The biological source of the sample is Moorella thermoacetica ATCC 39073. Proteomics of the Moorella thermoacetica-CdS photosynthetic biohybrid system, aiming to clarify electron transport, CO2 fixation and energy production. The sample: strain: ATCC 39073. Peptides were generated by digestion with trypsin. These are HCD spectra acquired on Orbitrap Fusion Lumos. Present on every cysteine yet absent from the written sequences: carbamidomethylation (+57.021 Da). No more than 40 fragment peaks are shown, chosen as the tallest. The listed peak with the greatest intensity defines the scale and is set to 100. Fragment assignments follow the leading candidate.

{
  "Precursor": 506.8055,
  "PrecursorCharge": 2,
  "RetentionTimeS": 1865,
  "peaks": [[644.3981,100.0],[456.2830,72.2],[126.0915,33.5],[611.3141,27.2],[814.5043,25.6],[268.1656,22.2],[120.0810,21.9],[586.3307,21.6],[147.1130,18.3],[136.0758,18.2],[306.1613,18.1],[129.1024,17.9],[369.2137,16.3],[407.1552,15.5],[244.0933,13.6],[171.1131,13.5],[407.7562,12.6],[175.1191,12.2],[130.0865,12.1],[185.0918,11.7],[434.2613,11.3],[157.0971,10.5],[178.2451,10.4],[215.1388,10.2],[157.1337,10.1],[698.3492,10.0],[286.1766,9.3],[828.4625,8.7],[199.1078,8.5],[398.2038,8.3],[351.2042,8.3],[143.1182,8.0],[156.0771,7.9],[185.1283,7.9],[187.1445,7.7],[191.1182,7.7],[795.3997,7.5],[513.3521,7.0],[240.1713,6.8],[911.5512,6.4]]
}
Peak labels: [(126.0915, "immonium K(ac)-NH3"), (129.1024, "y1-H2O"), (130.0865, "y1-NH3"), (143.1182, "immonium K(ac)"), (147.1130, "y1"), (171.1131, "a2"), (199.1078, "b2"), (240.1713, "internal PK(+42.01)-CO"), (268.1656, "internal PK(+42.01)"), (351.2042, "b3-H2O"), (369.2137, "b3"), (407.7562, "y7 2+"), (434.2613, "y4"), (456.2830, "y8 2+"), (644.3981, "y6"), (814.5043, "y7"), (911.5512, "y8")]
Candidate: TPK(+42.01)PISSLK
How sure: probable
Modifications: acetylation on K3
Chemical formula: C46H81N11O14
Bond coverage: 5 of 8
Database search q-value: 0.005
Precursor neutral mass: 1011.596 Da
Order not fixed by the main ion series: P4-I5, S6-L8